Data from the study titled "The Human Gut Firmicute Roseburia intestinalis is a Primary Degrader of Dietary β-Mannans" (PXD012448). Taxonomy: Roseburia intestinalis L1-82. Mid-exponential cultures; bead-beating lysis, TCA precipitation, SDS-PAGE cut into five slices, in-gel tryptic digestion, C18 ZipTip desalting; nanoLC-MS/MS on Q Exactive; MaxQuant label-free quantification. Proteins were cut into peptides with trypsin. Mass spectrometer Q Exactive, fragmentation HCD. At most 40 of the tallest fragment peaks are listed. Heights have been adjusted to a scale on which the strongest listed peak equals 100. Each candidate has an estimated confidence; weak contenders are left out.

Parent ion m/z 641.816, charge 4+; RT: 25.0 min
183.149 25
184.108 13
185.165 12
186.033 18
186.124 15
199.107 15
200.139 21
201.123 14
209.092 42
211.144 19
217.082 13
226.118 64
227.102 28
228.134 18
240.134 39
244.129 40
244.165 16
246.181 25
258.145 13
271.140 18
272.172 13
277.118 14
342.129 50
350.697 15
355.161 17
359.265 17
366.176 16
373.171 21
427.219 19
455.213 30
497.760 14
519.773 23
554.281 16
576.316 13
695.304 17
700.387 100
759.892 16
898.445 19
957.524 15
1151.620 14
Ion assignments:
| m/z | ion |
|---|---|
| 700.39 | y6 |
| 226.12 | b2-H2O |
| 342.13 | internal PED |
| 244.13 | b2 |
| 240.13 | internal KE-H2O |
| 455.21 | internal PEDI |
| 227.10 | b2-NH3 |
| 246.18 | y2 |
| 373.17 | b3 |
| 359.27 | y3 |
| 355.16 | b3-H2O |
| 695.30 | b12^2+ |
| 759.89 | y14^2+ |
| 554.28 | internal PEDIV |
| 957.52 | y8 |
| 350.70 | y6^2+ |
| 277.12 | internal EF |
| 258.15 | internal KE |
Top hit: DKEFLM(+15.99)EHGATNFAEKPEDIVK (0.90)
Modifications: oxidation on M6; Formula: C113H174N28O38S; Explained intensity: 58%; Cleavages seen: 8 of 21; Residues whose order the peaks leave open: D1-K2, F4-H8, G9-N12, F13-A14, E15-K16, P17-D19, V21-K22